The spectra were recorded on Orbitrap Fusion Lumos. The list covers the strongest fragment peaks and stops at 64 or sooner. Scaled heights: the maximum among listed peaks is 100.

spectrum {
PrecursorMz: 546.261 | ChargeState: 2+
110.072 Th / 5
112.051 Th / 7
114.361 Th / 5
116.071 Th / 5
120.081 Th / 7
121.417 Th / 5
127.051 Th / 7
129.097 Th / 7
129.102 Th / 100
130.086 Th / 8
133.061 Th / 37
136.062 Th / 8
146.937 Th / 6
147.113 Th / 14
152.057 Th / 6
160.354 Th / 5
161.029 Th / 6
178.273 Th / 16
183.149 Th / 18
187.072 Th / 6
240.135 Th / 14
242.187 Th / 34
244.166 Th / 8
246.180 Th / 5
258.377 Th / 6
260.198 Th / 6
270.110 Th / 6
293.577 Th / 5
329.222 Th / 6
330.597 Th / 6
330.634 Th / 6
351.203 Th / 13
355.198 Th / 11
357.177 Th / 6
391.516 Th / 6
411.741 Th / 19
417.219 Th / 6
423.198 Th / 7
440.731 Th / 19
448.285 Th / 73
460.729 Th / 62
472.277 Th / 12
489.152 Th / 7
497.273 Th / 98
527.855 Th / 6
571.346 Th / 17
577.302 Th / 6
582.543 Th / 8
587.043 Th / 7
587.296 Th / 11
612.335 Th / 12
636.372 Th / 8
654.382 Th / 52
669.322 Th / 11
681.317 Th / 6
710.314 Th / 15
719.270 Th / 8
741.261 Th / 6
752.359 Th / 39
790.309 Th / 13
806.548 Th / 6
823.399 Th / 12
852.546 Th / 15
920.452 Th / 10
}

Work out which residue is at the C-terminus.
Residue: lysine (K).

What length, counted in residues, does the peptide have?
Residue count: 8.

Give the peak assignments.
147.113 (y1), 260.198 (y2), 669.322 (y5), 242.187 (b2), 423.198 (b3), 129.102 (y1-H2O), 130.086 (y1-NH3), 571.346 (y5-H3PO4), 752.359 (y6-H3PO4), 497.273 (p-H3PO4^2)

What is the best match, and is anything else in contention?
KIT(ph)DT(ph)LLK
ID confidence: 98%

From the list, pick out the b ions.
b2 and b3.

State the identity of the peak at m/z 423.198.
The signal at m/z 423.198 corresponds to b3, namely the first 3 residues (KIT), charge 1+.

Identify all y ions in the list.
y1, y2 and y5.